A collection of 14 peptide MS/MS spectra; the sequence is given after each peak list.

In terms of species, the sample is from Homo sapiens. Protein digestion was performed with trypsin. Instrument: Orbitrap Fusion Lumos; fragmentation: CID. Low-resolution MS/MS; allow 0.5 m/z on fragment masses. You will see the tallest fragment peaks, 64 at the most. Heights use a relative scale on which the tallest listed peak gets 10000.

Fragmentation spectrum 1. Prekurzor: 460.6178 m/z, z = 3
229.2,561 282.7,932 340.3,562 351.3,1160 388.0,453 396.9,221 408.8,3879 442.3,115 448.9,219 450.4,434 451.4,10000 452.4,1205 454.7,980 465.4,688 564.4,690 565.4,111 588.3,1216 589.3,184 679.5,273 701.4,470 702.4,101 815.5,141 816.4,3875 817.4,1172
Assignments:
y1 +K[TMTpro]: 451.4
y2 +I: 564.4
y2^2: 282.7
y3 +D: 679.5
y3^2: 340.3
y4^2 +I: 396.9
b3 +[TMTpro]-GPE: 588.3
b4 +I: 701.4
b4^2: 351.3
b5 +D: 816.4
b5^2: 408.8
b6^2 +I: 465.4
prec-H2O^3: 454.7
y1+i: 452.4
y2+i: 565.4
b3+i: 589.3
b4+i: 702.4
b5+i: 817.4
Best hit: [TMTpro]-GPEIDIK[TMTpro], 98%

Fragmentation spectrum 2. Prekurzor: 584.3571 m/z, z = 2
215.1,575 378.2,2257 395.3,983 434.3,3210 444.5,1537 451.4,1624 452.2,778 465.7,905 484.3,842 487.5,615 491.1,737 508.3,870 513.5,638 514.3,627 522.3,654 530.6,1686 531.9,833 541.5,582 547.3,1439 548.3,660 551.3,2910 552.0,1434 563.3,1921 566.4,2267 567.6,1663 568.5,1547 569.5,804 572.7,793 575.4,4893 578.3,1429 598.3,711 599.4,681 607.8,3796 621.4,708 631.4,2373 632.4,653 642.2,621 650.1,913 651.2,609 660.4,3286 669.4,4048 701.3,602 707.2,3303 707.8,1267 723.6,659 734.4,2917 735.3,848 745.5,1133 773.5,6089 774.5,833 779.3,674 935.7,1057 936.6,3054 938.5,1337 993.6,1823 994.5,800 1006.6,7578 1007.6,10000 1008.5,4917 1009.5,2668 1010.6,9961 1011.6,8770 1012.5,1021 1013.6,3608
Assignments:
y3 +YGR: 395.3
y4 +L: 508.3
y5 +L: 621.4
y6 +L: 734.4
b1 +[TMTpro]-E: 434.3
b2 +L: 547.3
b3 +L: 660.4
b4 +L: 773.5
b5 +Y: 936.6
b6 +G: 993.6
y2-NH3: 215.1
y3-NH3: 378.2
a4: 745.5
prec-H2O^2: 575.4
b2+i: 548.3
y6+i: 735.3
b4+i: 774.5
b6+i: 994.5
Best hit: [TMTpro]-ELLLYGR, 99%

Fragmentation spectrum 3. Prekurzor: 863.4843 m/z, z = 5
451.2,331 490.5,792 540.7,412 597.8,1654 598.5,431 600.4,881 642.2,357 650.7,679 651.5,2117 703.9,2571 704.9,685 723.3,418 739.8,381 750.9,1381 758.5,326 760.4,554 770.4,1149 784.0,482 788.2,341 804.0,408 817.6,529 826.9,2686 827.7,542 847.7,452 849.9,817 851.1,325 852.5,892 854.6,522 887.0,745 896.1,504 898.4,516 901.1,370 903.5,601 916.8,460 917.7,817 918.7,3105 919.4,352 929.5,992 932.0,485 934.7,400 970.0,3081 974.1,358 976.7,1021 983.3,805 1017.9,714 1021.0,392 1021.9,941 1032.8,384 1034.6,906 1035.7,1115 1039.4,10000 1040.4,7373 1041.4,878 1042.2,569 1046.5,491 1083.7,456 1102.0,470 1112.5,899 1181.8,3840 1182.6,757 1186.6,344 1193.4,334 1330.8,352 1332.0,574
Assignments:
y2 +C[Methylthio]K[TMTpro]: 600.4
y4 +GL: 770.4
y5 +F: 917.7
y6 +E: 1046.5
y10^2: 918.7
y11^2 +E: 983.3
y12^2 +V: 1032.8
y15^2 +PSN: 1181.8
y17^3 +IK[TMTpro]: 970.0
y21^3: 1112.5
b5^2: 597.8
b7^2 +PD: 703.9
b9^2 +IK[TMTpro]: 976.7
b12^3 +PSN: 750.9
b14^3 +VE: 826.9
Best hit: [TMTpro]-K[TMTpro]LETNPDIK[TMTpro]PSNVEPMEK[TMTpro]EFGLC[Methylthio]K[TMTpro], 99%

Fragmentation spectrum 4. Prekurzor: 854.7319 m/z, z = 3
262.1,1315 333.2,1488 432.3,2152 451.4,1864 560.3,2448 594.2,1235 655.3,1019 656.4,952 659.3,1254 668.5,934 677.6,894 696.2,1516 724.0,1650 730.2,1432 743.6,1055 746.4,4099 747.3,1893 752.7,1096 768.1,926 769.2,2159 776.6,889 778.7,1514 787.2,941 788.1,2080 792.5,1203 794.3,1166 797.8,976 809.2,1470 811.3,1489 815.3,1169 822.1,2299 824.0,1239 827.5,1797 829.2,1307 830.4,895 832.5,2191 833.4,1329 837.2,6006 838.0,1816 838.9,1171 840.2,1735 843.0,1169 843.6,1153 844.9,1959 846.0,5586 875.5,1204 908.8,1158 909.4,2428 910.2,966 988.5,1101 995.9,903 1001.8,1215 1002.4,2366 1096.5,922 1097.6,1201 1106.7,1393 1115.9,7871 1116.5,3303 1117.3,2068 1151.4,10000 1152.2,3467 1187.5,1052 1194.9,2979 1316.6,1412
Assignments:
y2 +SR: 262.1
y3 +A: 333.2
y4 +V: 432.3
y5 +Q: 560.3
y6 +W: 746.4
y7 +E: 875.5
y8 +L: 988.5
y12^2: 724.0
y14^2 +AE: 824.0
b5: 655.3
b10: 1116.5
b11 +A: 1187.5
b11^2: 594.2
b12 +E: 1316.6
b12^2: 659.3
b15^2 +EEL: 844.9
b19^2: 1115.9
b20^2 +A: 1151.4
b14^2 or y13^2: 788.1
b21^2 or y21^2: 1194.9
y6+i: 747.3
Best hit: [Acetyl]-MDRPLSSSAEAEEELEWQVASR, 99%

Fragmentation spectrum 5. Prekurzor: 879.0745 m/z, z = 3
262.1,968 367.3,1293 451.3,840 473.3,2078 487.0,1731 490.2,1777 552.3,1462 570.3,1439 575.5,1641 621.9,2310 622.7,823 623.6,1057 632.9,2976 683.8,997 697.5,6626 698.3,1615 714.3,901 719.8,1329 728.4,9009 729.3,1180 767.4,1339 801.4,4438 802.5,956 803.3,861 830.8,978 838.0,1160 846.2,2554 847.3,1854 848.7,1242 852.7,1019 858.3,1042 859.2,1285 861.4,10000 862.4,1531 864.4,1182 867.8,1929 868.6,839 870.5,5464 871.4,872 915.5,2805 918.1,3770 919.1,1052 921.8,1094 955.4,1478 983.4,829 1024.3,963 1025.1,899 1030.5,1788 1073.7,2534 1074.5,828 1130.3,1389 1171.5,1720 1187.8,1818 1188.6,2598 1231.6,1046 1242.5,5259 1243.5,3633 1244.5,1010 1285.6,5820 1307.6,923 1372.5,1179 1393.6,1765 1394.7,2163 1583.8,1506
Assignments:
y2 +SR: 262.1
y4 +LD: 490.2
y7 +PDV: 801.4
y9 +DN: 1030.5
y11 +PD: 1242.5
y11^2: 621.9
b2 +[TMTpro]-QH: 570.3
b3^2 +Y: 367.3
b7^2: 575.5
b8^2 +D: 632.9
b9 +E: 1393.6
b9^2: 697.5
b12^2 +PDD: 861.4
b13^2 +N: 918.1
b16^2 +PDV: 1073.7
b17^2 +L: 1130.3
b18^2 +D: 1187.8
b2-H2O: 552.3
y8 or b5-H2O: 915.5
b15^2 or y18-H2O^2: 1024.3
y7+i: 802.5
y11+i: 1243.5
Best hit: [TMTpro]-QHYLSSEDEPDDNPDVLDSR, 99%

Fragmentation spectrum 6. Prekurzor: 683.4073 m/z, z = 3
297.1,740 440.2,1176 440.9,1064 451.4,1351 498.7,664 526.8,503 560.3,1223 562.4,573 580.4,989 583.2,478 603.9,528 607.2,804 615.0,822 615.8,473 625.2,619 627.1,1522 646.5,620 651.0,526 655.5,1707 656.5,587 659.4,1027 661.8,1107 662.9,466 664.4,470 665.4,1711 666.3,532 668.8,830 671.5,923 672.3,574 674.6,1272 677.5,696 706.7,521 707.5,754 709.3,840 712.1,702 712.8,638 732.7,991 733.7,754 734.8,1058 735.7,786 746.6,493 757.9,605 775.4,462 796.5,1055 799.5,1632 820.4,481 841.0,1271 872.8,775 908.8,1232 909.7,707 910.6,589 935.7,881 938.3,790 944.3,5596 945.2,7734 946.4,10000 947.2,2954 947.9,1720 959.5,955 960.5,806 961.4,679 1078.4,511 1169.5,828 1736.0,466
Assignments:
y1 +K[TMTpro]: 451.4
y2 +E: 580.4
y3 +E: 709.3
y4 +S: 796.5
y5^2 +K[TMTpro]: 615.0
y6^2 +L: 671.5
b4: 707.5
b5 +L: 820.4
b6^2 +K[TMTpro]: 627.1
b8^2 +SE: 734.8
b9^2 +E: 799.5
y2-H2O: 562.4
b7-H2O^2 or b7-NH3^2: 661.8
prec-H2O^3: 677.5
Best hit: [TMTpro]-TTEALK[TMTpro]SEEK[TMTpro], 90%

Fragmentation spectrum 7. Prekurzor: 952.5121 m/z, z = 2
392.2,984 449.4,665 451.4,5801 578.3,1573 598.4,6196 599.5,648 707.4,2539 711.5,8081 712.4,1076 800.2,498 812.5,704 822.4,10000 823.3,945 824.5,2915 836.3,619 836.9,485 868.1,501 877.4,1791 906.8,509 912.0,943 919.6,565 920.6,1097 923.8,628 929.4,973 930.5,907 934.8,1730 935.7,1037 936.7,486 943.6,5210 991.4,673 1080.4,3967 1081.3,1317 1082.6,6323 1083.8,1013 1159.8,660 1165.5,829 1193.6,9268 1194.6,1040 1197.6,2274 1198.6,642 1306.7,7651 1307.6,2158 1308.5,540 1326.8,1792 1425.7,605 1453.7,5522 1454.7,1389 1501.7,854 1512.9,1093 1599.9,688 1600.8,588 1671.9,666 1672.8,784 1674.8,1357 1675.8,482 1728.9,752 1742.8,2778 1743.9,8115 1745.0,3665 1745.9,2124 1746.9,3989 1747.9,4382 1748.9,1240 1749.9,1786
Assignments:
y1 +K[TMTpro]: 451.4
y2 +F: 598.4
y3 +L: 711.5
y4 +I: 824.5
y6 +EE: 1082.6
y7 +D: 1197.6
y8 +E: 1326.8
y10 +GE: 1512.9
b1 +[TMTpro]-S: 392.2
b2 +G: 449.4
b3 +E: 578.3
b4 +E: 707.4
b5 +D: 822.4
b7 +EE: 1080.4
b8 +I: 1193.6
b9 +L: 1306.7
b10 +F: 1453.7
a10: 1425.7
prec-H2O^2: 943.6
y3+i: 712.4
b5+i: 823.3
b7+i: 1081.3
y6+i: 1083.8
b8+i: 1194.6
y7+i: 1198.6
b9+i: 1307.6
b10+i: 1454.7
Best hit: [TMTpro]-SGEEDEEILFK[TMTpro], 99%

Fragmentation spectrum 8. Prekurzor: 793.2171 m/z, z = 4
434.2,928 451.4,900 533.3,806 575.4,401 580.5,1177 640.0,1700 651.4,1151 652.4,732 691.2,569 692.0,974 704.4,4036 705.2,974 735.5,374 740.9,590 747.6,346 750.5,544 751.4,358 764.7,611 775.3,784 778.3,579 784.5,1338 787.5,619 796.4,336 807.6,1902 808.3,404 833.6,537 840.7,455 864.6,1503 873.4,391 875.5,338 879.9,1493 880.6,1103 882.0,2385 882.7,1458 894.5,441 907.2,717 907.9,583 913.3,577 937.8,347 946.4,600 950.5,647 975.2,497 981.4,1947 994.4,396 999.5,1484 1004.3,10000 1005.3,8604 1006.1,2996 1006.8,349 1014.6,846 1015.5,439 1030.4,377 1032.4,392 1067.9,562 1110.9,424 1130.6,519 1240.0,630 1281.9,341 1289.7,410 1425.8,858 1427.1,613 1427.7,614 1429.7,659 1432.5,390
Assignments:
y1 +K[TMTpro]: 451.4
y2 +E: 580.5
y3 +A: 651.4
y4 +V: 750.5
y6 +AE: 950.5
y7^2 +K[TMTpro]: 692.0
y10^2 +SPV: 833.6
y11^2 +P: 882.0
b1 +[TMTpro]-E: 434.2
b2 +V: 533.3
b5^2 +PSK[TMTpro]: 575.4
b6^2 +E: 640.0
b7^2 +E: 704.4
b9^2 +PS: 796.4
b11^2 +PV: 894.5
b12^2 +K[TMTpro]: 1110.9
b14^3 +AE: 807.6
b16^3 +VA: 864.6
y16^3 or y5: 879.9
Best hit: [TMTpro]-EVPSK[TMTpro]EEPSPVK[TMTpro]AEVAEK[TMTpro], 99%

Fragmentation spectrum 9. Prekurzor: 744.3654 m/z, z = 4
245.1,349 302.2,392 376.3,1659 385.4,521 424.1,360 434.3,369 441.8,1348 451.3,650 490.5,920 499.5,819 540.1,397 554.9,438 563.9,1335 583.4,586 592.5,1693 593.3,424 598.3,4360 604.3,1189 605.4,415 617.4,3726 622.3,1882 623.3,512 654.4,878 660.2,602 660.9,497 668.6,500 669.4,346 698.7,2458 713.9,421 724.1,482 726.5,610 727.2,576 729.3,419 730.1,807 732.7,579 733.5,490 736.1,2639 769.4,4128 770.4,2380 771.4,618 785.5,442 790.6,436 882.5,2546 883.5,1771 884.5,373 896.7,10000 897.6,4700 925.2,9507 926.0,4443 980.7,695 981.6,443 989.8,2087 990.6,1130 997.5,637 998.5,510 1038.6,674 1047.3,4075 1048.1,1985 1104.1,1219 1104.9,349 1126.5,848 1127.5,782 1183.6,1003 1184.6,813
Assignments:
y8^2: 490.5
y11^2 +QEV: 668.6
y13^2 +DE: 790.6
y15^2 +PD: 896.7
y15^3: 598.3
y16^2 +G: 925.2
y16^3: 617.4
y19^3 +LDE: 736.1
b1 +[TMTpro]-E: 434.3
b3 +ST: 622.3
b6 +FLD: 997.5
b6^2: 499.5
b7 +E: 1126.5
b7^2: 563.9
b8 +G: 1183.6
y7^2 or b5^2: 441.8
b3-H2O or y10^2: 604.3
y6 or b4: 769.4
y7 or b5: 882.5
y17^2 or b15-H2O^2: 989.8
y18^2 or b16^2: 1047.3
b3+i: 623.3
b8+i: 1184.6
Best hit: [TMTpro]-ESTFLDEGPDDEQEVPLREHATR, 98%

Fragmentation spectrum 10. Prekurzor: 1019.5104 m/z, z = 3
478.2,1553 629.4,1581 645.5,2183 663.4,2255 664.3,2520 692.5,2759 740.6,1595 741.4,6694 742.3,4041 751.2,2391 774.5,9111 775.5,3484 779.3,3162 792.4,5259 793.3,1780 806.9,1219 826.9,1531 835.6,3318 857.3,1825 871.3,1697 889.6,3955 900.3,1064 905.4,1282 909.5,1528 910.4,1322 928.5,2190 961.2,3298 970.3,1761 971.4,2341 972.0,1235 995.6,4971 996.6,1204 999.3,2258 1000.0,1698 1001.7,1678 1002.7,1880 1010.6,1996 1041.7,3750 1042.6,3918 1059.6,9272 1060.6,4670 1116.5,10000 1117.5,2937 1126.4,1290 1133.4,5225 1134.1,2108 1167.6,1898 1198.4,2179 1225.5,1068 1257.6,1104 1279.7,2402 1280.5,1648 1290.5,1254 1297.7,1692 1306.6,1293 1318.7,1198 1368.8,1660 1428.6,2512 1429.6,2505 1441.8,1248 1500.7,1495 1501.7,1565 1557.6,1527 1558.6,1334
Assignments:
y4: 478.2
y6 +GQ: 663.4
y7 +E: 792.4
y8 +I: 905.4
y10 +PG: 1059.6
y11 +G: 1116.5
y12 +Y: 1279.7
y13 +C[Methylthio]: 1428.6
y14^2 +Q: 779.3
y17^2 +SGV: 900.3
b3 +[TMTpro]-LQV: 645.5
b4 +E: 774.5
b7 +PAV: 1041.7
b9 +DT: 1257.6
b12 +SGV: 1500.7
b14^2 +QC[Methylthio]: 889.6
b19^2: 1133.4
b22^2 +EGQ: 1290.5
b23^2 +G: 1318.7
b25^2 +VF: 1441.8
y10-NH3: 1042.6
b4+i: 775.5
y7+i: 793.3
y10+i: 1060.6
y11+i: 1117.5
y12+i: 1280.5
y13+i: 1429.6
b12+i: 1501.7
Best hit: [TMTpro]-LQVEPAVDTSGVQC[Methylthio]YGPGIEGQGVFR, 99%

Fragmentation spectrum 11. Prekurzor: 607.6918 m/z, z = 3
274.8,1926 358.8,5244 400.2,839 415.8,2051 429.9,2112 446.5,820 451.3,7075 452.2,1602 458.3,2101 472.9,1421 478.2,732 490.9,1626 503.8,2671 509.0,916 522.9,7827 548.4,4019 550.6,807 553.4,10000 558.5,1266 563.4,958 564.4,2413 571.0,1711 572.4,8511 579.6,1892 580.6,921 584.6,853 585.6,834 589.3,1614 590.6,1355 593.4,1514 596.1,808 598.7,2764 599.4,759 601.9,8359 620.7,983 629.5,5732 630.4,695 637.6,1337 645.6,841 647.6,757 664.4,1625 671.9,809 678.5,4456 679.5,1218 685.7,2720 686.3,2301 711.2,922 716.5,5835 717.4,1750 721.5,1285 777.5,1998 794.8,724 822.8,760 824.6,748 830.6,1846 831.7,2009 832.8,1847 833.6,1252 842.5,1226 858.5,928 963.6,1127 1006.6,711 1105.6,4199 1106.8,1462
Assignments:
y1 +K[TMTpro]: 451.3
y2 +P: 548.4
y2^2: 274.8
y4 +PA: 716.5
y4^2: 358.8
b6^2: 446.5
b7 +D: 1006.6
b7^2: 503.8
b8 +V: 1105.6
b8^2: 553.4
b10^2 +PA: 637.6
y1+i: 452.2
y4+i: 717.4
b8+i: 1106.8
Best hit: [TMTpro]-SIEASVDVPAPK[TMTpro], 90%

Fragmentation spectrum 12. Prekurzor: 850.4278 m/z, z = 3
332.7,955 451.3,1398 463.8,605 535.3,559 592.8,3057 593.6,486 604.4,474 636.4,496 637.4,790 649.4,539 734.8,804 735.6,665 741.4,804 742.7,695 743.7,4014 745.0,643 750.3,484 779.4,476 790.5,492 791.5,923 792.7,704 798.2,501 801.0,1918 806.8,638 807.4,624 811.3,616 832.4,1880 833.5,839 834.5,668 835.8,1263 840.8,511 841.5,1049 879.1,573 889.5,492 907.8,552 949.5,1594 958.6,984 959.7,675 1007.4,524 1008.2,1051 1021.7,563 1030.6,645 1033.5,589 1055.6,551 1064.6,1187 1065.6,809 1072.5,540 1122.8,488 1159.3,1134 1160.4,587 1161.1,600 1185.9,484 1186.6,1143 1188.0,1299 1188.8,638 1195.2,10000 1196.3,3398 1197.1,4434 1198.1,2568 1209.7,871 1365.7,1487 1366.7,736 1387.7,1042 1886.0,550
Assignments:
y1 +K[TMTpro]: 451.3
y3^2 +RG: 332.7
y4 +D: 779.4
y5^2 +F: 463.8
y6 +E: 1055.6
y7^2 +E: 592.8
y9^2 +WD: 743.7
y10^2 +D: 801.0
y12^2 +VD: 907.8
y14^2 +TV: 1008.2
y15^2 +E: 1072.5
b2 +[TMTpro]-TE: 535.3
b3 +T: 636.4
b6 +VVD: 949.5
b7 +D: 1064.6
b9 +WD: 1365.7
b13: 1886.0
b14^2 +R: 1021.7
y9-H2O^2 or y9-NH3^2: 734.8
b7+i: 1065.6
b9+i: 1366.7
Best hit: [TMTpro]-TETVVDDWDEEFDRGK[TMTpro], 99%

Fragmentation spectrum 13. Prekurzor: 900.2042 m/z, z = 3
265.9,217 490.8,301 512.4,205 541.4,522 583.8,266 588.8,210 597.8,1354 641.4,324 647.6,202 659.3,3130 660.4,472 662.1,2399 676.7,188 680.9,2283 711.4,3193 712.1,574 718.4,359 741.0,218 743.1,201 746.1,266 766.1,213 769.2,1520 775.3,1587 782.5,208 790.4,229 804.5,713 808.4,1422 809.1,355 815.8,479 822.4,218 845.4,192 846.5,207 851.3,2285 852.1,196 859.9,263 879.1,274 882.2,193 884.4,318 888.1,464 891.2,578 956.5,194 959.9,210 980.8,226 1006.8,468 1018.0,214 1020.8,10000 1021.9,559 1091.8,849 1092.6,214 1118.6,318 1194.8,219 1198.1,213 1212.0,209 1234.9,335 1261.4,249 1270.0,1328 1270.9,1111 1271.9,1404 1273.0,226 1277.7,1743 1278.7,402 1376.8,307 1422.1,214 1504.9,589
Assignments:
y6: 659.3
y7 +K[TMTpro]: 1091.8
y8 +W: 1277.7
y9 +V: 1376.8
y10 +Q: 1504.9
b4: 980.8
b5^2 +T: 541.4
b6 +I: 1194.8
b6^2: 597.8
b7^2 +Q: 662.1
b8 +V: 1422.1
b8^2: 711.4
b9^2 +W: 804.5
b10^2 +K[TMTpro]: 1020.8
b13^3 +PSV: 775.3
b14^2 +V: 1212.0
b14^3: 808.4
y6-H2O: 641.4
b13-H2O^3: 769.2
b10^3 or y9-NH3^2: 680.9
y12-H2O^2 or b15^3: 851.3
y6+i: 660.4
y7+i: 1092.6
y8+i: 1278.7
Best hit: [TMTpro]-K[TMTpro]SGVTIQVWK[TMTpro]PSVVEE, 99%

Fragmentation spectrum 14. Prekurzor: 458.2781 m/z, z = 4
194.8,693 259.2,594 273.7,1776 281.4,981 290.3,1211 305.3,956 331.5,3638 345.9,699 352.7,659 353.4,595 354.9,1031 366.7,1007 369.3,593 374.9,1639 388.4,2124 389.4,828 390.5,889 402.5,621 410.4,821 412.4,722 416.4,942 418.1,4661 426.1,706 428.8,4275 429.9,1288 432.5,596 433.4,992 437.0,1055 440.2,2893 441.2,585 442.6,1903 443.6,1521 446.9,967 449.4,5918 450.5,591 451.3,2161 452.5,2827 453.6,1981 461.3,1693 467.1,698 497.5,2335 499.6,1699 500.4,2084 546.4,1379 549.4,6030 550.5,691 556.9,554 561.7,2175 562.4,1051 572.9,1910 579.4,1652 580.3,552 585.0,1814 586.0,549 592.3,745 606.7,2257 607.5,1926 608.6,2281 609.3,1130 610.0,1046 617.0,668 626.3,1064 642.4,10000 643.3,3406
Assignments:
y1 +K[TMTpro]: 451.3
y2 +Q: 579.4
b3^2 +[TMTpro]-QQK[TMTpro]: 497.5
b1 or y1-H2O: 433.4
y2+i: 580.3
Best hit: [TMTpro]-QQK[TMTpro]EEQK[TMTpro], 90%